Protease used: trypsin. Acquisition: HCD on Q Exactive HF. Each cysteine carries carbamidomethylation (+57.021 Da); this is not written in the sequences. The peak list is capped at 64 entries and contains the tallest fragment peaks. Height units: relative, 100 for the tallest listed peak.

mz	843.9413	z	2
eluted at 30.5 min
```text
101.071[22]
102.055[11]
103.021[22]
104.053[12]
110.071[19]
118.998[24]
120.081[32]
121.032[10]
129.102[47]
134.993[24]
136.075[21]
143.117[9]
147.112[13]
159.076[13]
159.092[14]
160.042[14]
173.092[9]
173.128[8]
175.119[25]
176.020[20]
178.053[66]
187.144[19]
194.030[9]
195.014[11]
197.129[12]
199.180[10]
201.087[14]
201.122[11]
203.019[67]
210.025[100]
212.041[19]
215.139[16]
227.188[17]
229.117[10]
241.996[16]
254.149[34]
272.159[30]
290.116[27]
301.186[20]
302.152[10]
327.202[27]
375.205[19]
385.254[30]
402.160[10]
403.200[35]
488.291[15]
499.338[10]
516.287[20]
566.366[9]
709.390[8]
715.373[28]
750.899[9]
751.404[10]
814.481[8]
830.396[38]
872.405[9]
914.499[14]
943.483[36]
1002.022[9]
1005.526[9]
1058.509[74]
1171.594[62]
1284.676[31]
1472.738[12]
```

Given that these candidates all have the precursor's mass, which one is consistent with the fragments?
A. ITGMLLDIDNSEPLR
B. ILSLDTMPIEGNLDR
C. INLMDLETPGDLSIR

A, ITGMLLDIDNSEPLR. Matches among the b and y ions: 13 for A, 2 for B and 1 for C.

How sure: 99%
Identified fragments:
* 1058.509 = y9+
* 1171.594 = y10+
* 830.396 = y7+
* 943.483 = y8+
* 403.200 = b4+
* 254.149 = b3-H2O+
* 1284.676 = y11+
* 272.159 = b3+
* 385.254 = y3+
* 715.373 = y6+
* 290.116 = internal TGM
* 175.119 = y1+
* 516.287 = b5+
* 375.205 = a4+
* 187.144 = a2+
* 215.139 = b2+
* 488.291 = a5+
* 1472.738 = y13+
* 197.129 = b2-H2O+
* 104.053 = M immonium
* 102.055 = E immonium
* 302.152 = internal GML